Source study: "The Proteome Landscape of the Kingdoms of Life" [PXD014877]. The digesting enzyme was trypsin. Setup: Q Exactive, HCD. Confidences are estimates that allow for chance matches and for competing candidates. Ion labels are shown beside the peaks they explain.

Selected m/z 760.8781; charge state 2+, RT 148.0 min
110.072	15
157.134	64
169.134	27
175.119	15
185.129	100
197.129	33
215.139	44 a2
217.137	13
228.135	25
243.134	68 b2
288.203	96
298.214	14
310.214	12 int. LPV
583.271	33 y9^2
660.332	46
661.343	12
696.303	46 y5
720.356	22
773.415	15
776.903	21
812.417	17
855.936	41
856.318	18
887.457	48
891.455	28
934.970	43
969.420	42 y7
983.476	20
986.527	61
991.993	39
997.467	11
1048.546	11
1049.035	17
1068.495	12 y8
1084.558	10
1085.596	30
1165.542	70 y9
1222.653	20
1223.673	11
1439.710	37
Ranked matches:
1. ELLPVLC(+57.02)PYC(+57.02)EK, probability 99%
PTMs: carbamidomethylation on C7 and carbamidomethylation on C10
Mass error: +0.1 ppm
Cleavages seen: 5 of 11
Protein: Zinc finger AN1-type containing 1 (ZFAND1, A0A1D5PDC2)
Position in protein: 73-84
Species: Gallus gallus
Precursor neutral mass: 1519.742 Da